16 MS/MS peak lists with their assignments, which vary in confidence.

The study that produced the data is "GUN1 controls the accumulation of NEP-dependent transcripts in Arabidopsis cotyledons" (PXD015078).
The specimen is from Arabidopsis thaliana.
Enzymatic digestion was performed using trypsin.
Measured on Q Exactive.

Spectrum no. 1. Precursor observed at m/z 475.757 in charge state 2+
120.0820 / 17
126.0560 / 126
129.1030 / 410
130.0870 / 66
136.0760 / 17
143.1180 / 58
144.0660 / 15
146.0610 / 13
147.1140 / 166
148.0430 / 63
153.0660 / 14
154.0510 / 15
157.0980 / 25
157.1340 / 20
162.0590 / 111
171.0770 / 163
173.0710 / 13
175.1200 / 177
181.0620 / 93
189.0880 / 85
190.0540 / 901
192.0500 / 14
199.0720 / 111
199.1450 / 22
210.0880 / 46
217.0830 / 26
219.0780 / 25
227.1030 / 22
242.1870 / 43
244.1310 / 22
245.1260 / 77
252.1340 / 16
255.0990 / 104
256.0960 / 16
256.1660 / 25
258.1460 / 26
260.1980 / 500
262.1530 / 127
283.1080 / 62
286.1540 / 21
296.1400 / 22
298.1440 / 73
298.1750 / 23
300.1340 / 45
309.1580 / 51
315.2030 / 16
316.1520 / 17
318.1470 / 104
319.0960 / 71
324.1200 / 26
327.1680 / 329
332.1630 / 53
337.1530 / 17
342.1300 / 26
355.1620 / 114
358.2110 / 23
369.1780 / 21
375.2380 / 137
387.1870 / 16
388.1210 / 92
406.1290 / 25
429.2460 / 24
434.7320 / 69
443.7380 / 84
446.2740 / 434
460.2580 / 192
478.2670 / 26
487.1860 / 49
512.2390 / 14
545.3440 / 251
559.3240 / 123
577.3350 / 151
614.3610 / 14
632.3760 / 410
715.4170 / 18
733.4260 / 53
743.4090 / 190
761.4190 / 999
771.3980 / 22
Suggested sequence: unidentified

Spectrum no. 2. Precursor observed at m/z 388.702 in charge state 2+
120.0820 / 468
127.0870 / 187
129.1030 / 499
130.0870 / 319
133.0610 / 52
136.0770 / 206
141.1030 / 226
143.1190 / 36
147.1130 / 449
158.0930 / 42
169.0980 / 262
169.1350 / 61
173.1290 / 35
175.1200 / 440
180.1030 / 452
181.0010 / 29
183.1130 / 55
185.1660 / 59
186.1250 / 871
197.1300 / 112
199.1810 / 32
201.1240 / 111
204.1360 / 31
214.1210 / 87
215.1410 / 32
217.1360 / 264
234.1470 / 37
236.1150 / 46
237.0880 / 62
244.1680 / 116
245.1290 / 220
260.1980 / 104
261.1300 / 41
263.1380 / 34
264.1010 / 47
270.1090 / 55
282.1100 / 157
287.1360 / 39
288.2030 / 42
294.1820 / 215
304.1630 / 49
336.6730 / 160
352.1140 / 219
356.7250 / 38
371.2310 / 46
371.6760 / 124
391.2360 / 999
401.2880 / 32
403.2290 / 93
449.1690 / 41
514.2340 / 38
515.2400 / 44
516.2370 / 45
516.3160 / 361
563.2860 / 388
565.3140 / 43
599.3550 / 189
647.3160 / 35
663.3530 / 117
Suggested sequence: no reliable match

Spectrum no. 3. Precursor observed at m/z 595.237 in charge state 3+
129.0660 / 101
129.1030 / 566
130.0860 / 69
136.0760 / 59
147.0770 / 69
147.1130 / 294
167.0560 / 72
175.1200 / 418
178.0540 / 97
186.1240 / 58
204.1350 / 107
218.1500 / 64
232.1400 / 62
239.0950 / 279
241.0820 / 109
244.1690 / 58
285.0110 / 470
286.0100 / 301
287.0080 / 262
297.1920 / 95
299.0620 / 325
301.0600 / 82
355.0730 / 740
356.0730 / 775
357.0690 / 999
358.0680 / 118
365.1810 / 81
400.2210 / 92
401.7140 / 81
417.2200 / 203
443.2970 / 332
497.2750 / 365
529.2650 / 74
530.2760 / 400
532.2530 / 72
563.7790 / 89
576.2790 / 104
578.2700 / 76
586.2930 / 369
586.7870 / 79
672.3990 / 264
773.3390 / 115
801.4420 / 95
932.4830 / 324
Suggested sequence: no reliable match

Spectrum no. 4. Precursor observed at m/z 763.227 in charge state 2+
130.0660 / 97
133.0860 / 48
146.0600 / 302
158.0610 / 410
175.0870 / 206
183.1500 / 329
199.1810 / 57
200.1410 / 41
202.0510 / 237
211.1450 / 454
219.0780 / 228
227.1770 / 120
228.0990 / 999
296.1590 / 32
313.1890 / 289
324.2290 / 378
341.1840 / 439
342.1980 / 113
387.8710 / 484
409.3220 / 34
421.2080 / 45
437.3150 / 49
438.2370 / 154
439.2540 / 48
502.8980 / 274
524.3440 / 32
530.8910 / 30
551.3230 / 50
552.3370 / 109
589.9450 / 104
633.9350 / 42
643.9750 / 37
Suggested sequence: unknown

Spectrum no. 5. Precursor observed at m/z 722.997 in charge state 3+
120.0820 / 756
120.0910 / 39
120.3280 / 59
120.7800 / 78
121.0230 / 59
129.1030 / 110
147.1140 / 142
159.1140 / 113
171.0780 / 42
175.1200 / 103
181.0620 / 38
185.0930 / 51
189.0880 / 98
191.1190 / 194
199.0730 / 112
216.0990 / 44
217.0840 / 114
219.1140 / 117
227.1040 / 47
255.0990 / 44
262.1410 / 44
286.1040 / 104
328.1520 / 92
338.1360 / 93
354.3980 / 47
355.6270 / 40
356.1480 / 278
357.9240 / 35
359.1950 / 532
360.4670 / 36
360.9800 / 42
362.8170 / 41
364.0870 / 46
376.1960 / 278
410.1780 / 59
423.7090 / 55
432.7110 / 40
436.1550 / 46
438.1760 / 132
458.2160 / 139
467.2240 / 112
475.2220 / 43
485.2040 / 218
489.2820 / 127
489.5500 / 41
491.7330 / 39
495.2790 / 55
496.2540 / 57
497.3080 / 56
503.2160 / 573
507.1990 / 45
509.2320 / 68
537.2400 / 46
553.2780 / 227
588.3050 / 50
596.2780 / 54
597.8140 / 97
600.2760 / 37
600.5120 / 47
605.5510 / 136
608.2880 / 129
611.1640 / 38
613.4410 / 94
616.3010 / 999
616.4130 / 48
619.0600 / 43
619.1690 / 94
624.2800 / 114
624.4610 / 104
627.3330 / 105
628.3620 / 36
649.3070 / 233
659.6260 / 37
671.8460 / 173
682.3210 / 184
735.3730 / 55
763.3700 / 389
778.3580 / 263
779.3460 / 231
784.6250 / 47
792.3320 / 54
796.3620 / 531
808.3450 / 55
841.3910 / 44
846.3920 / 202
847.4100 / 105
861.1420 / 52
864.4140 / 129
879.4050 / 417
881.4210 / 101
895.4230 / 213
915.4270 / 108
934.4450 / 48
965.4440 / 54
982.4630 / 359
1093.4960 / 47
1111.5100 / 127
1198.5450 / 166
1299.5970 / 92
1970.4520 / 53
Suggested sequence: not identified

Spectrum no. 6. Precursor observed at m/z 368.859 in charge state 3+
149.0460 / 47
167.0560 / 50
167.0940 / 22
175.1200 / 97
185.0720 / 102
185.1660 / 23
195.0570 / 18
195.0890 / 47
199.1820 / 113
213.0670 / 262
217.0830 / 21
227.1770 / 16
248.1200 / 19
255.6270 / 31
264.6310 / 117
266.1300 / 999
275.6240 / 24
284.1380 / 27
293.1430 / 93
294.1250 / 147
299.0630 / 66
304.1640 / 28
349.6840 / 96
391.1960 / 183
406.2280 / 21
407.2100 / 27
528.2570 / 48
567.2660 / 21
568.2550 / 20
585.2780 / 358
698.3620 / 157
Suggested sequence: no peptide assigned

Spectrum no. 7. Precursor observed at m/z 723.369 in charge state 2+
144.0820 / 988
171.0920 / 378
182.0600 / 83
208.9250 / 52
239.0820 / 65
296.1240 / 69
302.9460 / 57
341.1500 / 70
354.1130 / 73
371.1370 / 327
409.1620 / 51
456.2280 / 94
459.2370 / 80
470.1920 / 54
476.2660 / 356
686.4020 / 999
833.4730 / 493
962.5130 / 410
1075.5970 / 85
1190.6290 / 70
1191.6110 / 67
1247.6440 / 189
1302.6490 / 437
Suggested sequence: [Gln->pyro-Glu]-QSPSTISTKSSSPR, about even
Ions assigned: y9 = 962.51; y12 = 1247.64; b3 = 296.12

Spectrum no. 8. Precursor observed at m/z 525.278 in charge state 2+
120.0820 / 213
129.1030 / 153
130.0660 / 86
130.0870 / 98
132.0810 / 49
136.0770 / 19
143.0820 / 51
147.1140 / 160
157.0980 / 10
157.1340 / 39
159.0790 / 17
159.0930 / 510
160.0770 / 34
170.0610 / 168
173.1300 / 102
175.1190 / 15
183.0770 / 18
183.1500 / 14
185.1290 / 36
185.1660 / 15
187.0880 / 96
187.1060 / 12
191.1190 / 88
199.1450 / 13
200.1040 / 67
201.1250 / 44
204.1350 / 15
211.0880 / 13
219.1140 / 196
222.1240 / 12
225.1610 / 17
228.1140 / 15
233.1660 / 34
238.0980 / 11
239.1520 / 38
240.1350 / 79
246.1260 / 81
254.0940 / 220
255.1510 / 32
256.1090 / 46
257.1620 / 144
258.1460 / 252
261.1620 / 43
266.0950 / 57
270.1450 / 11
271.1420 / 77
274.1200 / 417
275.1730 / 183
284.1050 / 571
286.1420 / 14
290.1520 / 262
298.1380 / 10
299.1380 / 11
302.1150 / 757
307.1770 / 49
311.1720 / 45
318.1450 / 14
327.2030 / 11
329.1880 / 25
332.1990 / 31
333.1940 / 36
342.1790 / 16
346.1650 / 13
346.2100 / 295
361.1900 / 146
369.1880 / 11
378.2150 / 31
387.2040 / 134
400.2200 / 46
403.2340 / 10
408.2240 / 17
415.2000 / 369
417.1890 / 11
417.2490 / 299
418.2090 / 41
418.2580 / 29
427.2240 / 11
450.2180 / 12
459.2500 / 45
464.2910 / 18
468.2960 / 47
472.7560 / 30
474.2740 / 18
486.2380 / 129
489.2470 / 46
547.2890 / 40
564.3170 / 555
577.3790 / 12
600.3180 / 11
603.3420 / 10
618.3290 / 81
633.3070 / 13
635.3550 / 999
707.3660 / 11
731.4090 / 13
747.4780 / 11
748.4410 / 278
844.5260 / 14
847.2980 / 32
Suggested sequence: not identified

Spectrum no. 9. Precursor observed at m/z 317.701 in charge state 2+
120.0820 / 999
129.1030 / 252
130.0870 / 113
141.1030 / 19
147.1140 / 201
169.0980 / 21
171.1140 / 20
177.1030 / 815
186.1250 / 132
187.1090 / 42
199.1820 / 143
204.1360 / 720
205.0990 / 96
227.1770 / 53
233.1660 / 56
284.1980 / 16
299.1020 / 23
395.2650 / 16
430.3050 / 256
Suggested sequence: no reliable match

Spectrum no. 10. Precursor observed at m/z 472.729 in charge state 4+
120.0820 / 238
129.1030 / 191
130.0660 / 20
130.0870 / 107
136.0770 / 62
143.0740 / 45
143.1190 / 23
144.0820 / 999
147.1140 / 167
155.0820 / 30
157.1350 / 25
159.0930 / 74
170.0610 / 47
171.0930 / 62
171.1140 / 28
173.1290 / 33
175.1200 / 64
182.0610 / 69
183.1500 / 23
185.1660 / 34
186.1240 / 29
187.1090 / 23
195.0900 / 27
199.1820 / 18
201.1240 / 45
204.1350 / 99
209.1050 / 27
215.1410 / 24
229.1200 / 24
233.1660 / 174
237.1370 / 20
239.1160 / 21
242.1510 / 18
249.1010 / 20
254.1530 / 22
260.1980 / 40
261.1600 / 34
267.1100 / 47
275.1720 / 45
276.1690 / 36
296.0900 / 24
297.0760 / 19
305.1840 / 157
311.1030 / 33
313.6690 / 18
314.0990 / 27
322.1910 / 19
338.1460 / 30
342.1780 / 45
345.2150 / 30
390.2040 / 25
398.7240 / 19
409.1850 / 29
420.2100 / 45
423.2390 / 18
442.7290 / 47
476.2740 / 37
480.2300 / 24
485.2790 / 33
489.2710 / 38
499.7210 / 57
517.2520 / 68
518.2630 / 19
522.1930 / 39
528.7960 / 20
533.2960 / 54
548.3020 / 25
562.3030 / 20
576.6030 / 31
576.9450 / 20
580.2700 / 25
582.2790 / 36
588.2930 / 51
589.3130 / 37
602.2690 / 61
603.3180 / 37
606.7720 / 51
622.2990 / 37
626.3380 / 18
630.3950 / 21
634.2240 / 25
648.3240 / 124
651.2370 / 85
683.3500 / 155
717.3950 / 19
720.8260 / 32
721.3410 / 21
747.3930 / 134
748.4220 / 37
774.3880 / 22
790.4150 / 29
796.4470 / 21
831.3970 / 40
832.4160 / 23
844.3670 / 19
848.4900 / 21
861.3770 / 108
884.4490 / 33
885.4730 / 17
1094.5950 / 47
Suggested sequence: MVATSTENKQDGHVQDK, more likely than not
Ions assigned: y1 = 147.11; y3 = 390.20; y4 = 489.27; y5 = 626.34; y5^2 = 313.67; y6 = 683.35; y6^2 = 342.18; y1-H2O = 129.10; y1-NH3 = 130.09

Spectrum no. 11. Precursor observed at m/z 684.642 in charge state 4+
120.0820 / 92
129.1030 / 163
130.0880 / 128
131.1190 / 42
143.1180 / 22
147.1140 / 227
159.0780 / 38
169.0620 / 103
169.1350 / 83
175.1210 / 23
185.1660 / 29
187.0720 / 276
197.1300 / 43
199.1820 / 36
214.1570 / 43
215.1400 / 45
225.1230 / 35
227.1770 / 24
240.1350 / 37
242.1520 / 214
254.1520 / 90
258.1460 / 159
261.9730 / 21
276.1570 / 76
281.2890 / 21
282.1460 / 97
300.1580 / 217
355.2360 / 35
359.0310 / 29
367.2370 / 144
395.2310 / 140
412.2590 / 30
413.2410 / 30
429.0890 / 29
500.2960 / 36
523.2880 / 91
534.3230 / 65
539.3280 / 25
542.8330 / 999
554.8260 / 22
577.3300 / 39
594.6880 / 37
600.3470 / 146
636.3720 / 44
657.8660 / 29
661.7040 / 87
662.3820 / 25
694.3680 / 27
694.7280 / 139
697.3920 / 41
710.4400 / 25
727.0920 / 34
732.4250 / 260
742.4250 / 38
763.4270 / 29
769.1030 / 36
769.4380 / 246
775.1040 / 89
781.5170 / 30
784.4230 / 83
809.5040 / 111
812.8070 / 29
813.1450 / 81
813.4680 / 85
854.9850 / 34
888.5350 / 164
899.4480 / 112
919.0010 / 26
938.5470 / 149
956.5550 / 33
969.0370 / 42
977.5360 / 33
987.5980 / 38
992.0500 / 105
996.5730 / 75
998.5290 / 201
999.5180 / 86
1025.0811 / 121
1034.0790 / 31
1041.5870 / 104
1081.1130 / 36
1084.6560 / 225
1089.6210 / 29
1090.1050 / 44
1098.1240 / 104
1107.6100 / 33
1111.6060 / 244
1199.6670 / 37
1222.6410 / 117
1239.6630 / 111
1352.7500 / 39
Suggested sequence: no reliable match

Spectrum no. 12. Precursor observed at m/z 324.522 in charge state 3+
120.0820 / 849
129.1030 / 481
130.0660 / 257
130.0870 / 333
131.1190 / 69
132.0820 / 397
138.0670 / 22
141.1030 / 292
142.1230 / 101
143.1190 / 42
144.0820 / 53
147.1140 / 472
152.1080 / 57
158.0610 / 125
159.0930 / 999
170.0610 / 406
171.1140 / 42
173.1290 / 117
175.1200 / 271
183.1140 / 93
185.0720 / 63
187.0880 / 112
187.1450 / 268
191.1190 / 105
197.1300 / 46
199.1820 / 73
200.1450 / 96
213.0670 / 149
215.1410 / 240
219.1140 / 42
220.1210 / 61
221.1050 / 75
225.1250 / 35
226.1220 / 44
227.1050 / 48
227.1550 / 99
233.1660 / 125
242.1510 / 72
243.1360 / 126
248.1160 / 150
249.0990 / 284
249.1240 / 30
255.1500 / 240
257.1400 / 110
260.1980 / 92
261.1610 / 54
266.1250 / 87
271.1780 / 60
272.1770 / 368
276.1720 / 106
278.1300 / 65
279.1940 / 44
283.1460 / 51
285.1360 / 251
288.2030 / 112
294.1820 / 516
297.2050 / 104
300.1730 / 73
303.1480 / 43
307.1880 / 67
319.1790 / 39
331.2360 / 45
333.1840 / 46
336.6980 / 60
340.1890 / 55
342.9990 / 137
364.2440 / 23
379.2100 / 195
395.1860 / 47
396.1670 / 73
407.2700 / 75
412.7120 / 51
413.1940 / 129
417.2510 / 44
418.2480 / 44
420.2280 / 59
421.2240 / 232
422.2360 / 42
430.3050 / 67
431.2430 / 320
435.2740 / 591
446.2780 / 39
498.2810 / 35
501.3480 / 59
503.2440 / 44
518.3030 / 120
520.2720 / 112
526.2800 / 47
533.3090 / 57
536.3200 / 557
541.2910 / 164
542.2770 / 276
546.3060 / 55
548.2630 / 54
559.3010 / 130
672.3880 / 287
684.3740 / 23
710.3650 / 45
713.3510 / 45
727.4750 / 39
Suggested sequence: IWLQHFK, highly likely
Ions assigned: y1 = 147.11; y2 = 294.18; y3 = 431.24; y4 = 559.30; y5 = 672.39; y5^2 = 336.70; b2 = 300.17; y1-H2O = 129.10; y1-NH3 = 130.09; y2-H2O = 276.17; y4-H2O = 541.29; y4-NH3 = 542.28; y6-NH3^2 = 421.22; a2 = 272.18; int(LQH) = 379.21; int(QHF) = 413.19; int(LQHF) = 526.28; immonium F = 120.08; immonium W = 159.09

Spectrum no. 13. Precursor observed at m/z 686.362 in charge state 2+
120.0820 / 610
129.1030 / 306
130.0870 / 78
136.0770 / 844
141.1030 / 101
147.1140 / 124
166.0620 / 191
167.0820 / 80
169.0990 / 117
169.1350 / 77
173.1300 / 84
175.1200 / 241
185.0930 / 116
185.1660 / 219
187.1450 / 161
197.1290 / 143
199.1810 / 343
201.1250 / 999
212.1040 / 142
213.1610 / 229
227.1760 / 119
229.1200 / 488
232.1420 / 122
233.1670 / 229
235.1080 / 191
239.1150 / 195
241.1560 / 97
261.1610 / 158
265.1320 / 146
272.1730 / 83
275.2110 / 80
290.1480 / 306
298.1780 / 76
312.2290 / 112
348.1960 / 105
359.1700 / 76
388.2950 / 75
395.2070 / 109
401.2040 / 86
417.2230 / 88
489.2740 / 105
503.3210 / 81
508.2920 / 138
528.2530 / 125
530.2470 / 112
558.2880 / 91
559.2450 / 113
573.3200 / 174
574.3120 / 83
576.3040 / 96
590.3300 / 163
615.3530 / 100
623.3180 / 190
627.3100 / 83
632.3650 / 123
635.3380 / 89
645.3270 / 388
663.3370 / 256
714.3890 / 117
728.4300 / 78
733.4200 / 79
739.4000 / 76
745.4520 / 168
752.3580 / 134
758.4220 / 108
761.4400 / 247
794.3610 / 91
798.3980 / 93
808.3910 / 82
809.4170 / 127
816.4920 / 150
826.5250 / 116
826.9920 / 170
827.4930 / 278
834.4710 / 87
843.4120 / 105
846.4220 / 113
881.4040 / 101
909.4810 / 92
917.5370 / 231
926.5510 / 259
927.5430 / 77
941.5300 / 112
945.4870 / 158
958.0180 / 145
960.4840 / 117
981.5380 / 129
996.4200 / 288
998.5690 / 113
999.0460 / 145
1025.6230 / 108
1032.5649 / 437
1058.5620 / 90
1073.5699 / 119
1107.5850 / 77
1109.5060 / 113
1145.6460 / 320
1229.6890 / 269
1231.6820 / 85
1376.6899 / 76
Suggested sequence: none found

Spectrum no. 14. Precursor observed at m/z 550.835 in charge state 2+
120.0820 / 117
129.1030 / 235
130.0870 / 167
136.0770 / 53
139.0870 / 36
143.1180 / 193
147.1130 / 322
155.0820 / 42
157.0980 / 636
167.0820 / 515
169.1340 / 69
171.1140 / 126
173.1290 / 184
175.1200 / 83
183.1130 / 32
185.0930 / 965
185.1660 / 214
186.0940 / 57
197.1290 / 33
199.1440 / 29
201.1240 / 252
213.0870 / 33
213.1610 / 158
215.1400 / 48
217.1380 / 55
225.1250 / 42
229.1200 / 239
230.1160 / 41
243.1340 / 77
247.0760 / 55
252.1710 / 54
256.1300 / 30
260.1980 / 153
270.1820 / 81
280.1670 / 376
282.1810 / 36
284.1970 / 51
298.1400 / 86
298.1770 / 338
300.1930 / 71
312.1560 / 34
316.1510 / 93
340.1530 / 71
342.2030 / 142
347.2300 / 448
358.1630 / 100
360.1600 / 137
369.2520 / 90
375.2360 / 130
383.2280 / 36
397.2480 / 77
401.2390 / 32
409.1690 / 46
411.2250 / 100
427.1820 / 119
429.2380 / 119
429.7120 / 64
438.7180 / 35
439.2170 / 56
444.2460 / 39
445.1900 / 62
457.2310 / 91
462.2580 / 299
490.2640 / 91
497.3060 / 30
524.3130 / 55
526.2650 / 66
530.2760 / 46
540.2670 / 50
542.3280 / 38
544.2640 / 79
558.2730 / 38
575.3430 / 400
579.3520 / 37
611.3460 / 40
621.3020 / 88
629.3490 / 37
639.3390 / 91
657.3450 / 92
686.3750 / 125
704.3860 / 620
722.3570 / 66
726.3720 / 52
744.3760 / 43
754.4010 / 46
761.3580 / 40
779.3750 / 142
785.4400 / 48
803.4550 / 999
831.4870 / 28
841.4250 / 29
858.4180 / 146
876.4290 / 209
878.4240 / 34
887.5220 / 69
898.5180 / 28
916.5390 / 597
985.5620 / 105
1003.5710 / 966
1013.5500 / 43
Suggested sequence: LDEVLSALLK, more likely than not
Ions assigned: y1 = 147.11; y2 = 260.20; b2 = 229.12; b3 = 358.16; b4 = 457.23; b6 = 657.35; y1-H2O = 129.10; y1-NH3 = 130.09; b3-H2O = 340.15; b4-H2O = 439.22; b6-H2O = 639.34; a2 = 201.12; a4 = 429.24; a6 = 629.35; precursor-NH3^2 = 542.33

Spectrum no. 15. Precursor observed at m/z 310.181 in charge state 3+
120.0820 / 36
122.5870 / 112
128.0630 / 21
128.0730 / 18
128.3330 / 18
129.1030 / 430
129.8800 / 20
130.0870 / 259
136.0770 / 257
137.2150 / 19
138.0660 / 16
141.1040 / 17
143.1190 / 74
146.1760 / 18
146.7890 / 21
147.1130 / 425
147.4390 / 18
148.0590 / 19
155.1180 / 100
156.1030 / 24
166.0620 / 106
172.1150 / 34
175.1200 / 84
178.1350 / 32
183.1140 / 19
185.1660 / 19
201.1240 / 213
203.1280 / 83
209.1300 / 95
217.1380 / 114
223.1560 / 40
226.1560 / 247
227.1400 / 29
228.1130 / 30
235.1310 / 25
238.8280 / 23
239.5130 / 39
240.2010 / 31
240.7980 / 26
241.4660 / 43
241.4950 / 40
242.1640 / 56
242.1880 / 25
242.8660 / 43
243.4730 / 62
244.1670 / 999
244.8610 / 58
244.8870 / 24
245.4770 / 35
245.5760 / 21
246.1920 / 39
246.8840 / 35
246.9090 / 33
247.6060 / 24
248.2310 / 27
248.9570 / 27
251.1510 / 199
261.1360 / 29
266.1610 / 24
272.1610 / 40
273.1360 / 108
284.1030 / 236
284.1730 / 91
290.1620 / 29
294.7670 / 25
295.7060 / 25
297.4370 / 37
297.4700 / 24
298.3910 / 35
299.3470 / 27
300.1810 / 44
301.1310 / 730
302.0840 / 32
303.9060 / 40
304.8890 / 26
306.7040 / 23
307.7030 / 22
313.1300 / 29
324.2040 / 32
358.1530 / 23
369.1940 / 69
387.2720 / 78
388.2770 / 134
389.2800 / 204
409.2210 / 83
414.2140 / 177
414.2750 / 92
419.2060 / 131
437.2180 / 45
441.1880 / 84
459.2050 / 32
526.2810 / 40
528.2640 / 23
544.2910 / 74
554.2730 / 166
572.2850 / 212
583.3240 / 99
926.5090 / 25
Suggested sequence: YHLTGLPK, highly likely
Ions assigned: y1 = 147.11; y2 = 244.17; y2^2 = 122.59; y4 = 414.28; b2 = 301.13; b3 = 414.21; b5 = 572.29; y1-H2O = 129.10; y1-NH3 = 130.09; y2-H2O = 226.16; y2-NH3 = 227.14; b5-H2O = 554.27; a2 = 273.14; a5 = 544.29; int(HL-CO) = 223.16; int(HL) = 251.15; int(LTG) = 272.16; int(HLTG) = 409.22; immonium Y = 136.08

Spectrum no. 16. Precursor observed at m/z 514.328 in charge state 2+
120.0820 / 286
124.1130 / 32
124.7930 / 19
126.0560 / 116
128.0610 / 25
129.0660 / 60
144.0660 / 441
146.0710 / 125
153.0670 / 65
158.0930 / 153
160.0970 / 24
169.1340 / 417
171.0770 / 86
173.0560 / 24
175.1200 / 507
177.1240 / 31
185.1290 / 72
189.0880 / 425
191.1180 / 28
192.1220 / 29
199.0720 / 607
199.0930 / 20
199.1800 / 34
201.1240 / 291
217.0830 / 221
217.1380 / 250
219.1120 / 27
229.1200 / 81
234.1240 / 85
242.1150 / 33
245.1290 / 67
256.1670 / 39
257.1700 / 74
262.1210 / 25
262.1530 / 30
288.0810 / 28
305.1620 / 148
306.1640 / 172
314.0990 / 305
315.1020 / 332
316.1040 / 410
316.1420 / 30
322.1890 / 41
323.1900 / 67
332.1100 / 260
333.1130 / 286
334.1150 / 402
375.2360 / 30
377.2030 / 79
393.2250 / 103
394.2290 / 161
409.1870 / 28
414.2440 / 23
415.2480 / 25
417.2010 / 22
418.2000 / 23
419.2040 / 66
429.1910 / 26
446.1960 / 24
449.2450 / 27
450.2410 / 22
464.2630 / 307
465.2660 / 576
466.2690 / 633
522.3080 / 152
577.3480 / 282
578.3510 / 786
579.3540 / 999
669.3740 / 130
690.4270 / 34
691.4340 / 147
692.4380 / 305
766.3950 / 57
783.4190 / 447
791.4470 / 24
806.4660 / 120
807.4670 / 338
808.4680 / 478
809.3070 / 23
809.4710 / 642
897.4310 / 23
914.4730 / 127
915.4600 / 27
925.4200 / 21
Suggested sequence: unidentified